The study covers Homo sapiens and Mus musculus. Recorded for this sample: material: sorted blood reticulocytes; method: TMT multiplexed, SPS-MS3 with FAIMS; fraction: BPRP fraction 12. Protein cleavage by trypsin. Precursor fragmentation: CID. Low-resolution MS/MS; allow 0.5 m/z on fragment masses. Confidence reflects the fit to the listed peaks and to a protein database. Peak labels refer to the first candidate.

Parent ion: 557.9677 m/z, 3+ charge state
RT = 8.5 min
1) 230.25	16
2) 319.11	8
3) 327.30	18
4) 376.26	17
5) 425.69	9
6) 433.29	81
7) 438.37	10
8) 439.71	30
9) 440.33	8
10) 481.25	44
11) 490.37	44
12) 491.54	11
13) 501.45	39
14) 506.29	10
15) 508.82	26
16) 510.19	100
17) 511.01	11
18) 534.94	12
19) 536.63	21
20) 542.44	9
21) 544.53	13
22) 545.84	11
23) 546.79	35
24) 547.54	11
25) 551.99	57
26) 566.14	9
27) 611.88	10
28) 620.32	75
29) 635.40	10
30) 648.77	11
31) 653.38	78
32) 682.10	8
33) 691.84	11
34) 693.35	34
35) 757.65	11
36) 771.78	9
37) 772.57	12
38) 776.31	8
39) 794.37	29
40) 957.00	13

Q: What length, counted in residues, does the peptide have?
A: Length: 11 residues.

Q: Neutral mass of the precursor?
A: 1670.881 Da, i.e. (m/z − 1.00728) × 3.

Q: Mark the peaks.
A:
376.26: y1 +K(tmt)
433.29: y2 +G
693.35: y4 +ME
794.37: y5 +T
510.19: y7++ +PQ
438.37: b2 +(tmt)-AH
653.38: b4 +QS
327.30: b4++
439.71: b6++ +PQ
490.37: b7++ +T
620.32: b9++ +ME
648.77: b10++ +G
776.31: y5-H2O
501.45: y7-H2O++
635.40: b4-H2O
481.25: b7-H2O++
546.79: b8-H2O++
551.99: precursor-H2O+++

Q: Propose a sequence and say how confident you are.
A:
1. (tmt)-AHQSPQTMEGK(tmt): confident